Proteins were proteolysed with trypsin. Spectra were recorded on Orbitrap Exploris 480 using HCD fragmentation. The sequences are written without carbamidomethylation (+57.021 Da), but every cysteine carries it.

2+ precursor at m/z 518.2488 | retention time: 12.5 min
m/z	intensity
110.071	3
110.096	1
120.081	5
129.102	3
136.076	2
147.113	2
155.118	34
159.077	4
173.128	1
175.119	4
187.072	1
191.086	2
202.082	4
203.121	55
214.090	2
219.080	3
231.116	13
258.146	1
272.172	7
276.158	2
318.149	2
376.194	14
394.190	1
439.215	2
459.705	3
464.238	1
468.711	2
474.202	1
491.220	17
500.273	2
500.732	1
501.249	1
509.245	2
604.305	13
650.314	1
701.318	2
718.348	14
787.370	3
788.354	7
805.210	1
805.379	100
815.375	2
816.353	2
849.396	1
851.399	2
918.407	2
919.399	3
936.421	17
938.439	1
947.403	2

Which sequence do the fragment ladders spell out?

The precursor, m/z 518.2488 with charge state 2+, has neutral mass 1034.483 Da.

y ions: C-terminus first, starting mass water plus a proton (19.018):
y1 175.119: +156.101 = R
y3 376.194: +201.075 = possibly N + S (order not shown)
y4 491.220: +115.026 = D
y5 604.305: +113.085 = L/I
y6 718.348: +114.043 = N
y7 805.379: +87.031 = S
y8 936.421: +131.042 = M
From the end of the y ladder to the whole peptide (MH+): 99.07 = V

The b ions, taken from the N-terminus, build up from a proton (1.007):
b2 231.116: +230.109 = possibly E + T, or M + V (order not shown)
b3 318.149: +87.033 = S

That gives VMSNLD[gap 201.075]R; these steps do not settle the rest. Any L could be I.

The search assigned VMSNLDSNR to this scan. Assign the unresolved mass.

The gap of 201.075 is SN, calculated 201.075.
The whole peptide comes to 1034.481 Da, against 1034.483 measured.

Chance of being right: 99%
Ions assigned: 175.12 (y1+) | 191.09 (int. MS-CO) | 202.08 (int. SN) | 203.12 (a2+) | 219.08 (int. MS) | 231.12 (b2+) | 318.15 (b3+) | 376.19 (y3+) | 394.19 (y7-H2O++) | 459.71 (y8-H2O++) | 468.71 (y8++) | 491.22 (y4+) | 509.25 (p-H2O++) | 604.31 (y5+) | 701.32 (y6-NH3+) | 718.35 (y6+) | 787.37 (y7-H2O+) | 788.35 (y7-NH3+) | 805.38 (y7+) | 918.41 (y8-H2O+) | 919.40 (y8-NH3+) | 936.42 (y8+)